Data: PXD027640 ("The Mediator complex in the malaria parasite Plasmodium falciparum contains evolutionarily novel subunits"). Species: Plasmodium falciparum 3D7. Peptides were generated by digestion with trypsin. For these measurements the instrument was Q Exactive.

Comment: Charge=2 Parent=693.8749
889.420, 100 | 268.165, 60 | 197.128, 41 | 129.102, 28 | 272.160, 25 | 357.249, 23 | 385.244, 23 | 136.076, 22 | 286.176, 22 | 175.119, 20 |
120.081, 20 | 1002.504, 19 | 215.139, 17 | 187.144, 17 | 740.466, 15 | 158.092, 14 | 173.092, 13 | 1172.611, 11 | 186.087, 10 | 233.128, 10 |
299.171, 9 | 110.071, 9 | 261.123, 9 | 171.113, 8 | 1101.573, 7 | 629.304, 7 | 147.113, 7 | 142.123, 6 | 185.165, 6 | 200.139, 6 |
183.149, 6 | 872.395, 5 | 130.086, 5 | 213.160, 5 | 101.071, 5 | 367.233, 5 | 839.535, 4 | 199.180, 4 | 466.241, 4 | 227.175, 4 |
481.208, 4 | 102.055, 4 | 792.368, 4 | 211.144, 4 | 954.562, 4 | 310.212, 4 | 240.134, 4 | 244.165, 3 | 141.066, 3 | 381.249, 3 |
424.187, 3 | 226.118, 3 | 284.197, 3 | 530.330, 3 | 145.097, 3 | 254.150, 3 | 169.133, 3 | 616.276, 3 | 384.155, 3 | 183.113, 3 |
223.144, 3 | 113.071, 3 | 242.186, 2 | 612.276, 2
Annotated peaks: 136.076 [imm. Y], 145.097 [internal TA-CO], 158.092 [y1-NH3], 171.113 [internal AV], 173.092 [internal TA], 175.119 [y1], 183.149 [internal IP-CO], 185.165 [internal VI-CO], 187.144 [a2], 197.128 [b2-H2O], 211.144 [internal IP], 213.160 [internal VI], 215.139 [b2], 233.128 [internal PY-CO], 254.150 [internal TAV-H2O], 261.123 [internal PY], 268.165 [b3-H2O], 272.160 [internal TAV], 284.197 [internal AVI], 286.176 [b3], 310.212 [internal VIP], 357.249 [a4], 367.233 [b4-H2O], 381.249 [internal AVIP], 384.155 [internal YYG], 385.244 [b4], 424.187 [internal PYY], 466.241 [y4], 481.208 [internal PYYG], 612.276 [y5-NH3], 629.304 [y5], 792.368 [y6], 872.395 [y7-NH3], 889.420 [y7], 1002.504 [y8], 1101.573 [y9], 1172.611 [y10]
Peptide: ITAVIPYYGYAR (0.99)
Mods: none; Molecular formula: C67H99N15O17; Monoisotopic mass: 1385.7343 Da; Explained intensity: 75%; Bond coverage: 8 of 11; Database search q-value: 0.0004; Residues the ladder does not order: I1-T2, G9-A11